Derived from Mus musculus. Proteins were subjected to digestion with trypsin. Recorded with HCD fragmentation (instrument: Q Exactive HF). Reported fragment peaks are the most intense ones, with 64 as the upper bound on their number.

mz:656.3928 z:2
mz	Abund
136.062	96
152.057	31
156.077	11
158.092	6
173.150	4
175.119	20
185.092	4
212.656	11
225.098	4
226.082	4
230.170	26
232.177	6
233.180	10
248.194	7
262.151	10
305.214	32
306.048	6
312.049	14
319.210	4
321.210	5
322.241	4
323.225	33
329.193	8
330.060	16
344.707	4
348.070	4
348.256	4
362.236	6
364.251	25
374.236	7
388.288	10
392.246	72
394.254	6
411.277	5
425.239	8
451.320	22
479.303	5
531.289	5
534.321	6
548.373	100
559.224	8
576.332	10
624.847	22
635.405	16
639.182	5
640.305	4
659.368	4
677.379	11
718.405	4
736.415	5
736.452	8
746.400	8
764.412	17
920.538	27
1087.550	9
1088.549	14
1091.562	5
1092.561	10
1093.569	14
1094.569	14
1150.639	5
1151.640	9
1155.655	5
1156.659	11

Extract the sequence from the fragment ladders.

Precursor record: m/z 656.3928 | charge 2+ | neutral mass 1310.771 Da.

y ladder, starting at 19.018 for water plus a proton, read from the C-terminus:
y1 451.320: +432.302 = K(+304.21)
y2 548.373: +97.053 = P
y3 635.405: +87.032 = S
y4 736.452: +101.047 = T
y6 920.538: +184.086 = a mass that would fit P + S
From the final y ion to the whole peptide (MH+): 391.24 = S with the terminal +304.21

b ions: N-terminus first, starting mass one proton (1.007):
b1 392.246: +391.239 = S with the terminal +304.21
b3 576.332: +184.086 = a mass that would fit P + S
b4 677.379: +101.047 = T
b5 764.412: +87.033 = S
From the final b ion to the full peptide (MH+, water subtracted): 529.36 = a mass that would fit K(+304.21) + P

These steps get as far as (tmtpro)-S<184.086>TSPK(tmtpro), leaving the gaps open.

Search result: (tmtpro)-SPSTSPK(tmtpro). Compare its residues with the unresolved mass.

184.086: PS, 184.085 by calculation
The peptide's calculated mass is 1310.769 Da.

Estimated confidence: high, 95%
Assignments:
* 451.320 = y1
* 548.373 = y2
* 635.405 = y3
* 736.452 = y4
* 920.538 = y6
* 392.246 = b1
* 576.332 = b3
* 677.379 = b4
* 764.412 = b5
* 659.368 = b4-H2O
* 746.400 = b5-H2O
* 364.251 = a1
* 736.415 = a5
* 305.214 = cleaved tag